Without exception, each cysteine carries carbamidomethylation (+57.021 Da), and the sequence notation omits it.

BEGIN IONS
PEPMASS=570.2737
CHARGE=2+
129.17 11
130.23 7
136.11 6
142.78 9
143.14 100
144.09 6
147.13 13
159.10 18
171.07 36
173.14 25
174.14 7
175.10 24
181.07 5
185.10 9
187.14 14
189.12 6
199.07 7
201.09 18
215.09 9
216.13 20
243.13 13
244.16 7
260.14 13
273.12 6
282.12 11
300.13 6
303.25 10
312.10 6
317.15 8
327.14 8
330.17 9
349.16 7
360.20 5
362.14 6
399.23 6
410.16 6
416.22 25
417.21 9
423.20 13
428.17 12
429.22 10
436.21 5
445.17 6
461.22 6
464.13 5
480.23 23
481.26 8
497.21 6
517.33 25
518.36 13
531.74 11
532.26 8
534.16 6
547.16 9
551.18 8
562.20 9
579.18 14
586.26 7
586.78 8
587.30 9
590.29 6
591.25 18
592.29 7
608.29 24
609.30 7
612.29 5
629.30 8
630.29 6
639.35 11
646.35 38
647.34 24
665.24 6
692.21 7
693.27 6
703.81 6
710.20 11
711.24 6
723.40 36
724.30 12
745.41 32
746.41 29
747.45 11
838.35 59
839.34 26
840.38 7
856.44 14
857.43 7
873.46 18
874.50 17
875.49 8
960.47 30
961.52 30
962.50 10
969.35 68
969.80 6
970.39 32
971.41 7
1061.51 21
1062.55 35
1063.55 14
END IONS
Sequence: AVMDDQGYLK
Confidence in the match: 0.99
Other contenders: none
Formula: C49H78N12O17S
Calculated monoisotopic mass: 1138.5329 Da
Precursor error: -0.0 ppm
Backbone bonds with an ion: 8 of 9
Protein match: Tryptophan--tRNA ligase (trpS, Q10VR7)
Position in protein: 295-304
Neutral mass: 1138.533 Da
Identified fragments: 136.11 -> imm Y | 143.14 -> a2 | 147.13 -> y1 | 171.07 -> b2 | 243.13 -> y2-NH3 | 260.14 -> y2 | 362.14 -> y6²⁺ | 399.23 -> b4-H2O | 423.20 -> y3 | 480.23 -> y4 | 481.26 -> y4 isotope | 532.26 -> b5 | 590.29 -> y5-H2O | 591.25 -> y5-NH3 | 592.29 -> y5-NH3 isotope | 608.29 -> y5 | 609.30 -> y5 isotope | 723.40 -> y6 | 724.30 -> y6 isotope | 838.35 -> y7 | 839.34 -> y7 isotope | 969.35 -> y8

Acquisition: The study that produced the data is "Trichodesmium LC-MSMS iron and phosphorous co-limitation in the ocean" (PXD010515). The sample under study is from Trichodesmium erythraeum IMS101. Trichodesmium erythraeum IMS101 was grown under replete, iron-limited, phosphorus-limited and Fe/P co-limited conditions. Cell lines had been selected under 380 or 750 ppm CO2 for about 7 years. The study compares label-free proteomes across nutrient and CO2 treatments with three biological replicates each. The sample: strain: IMS101. Peptides were produced with trypsin as the protease. The data come from Orbitrap Fusion. Fragment masses are of low resolution, good to about 0.5 m/z.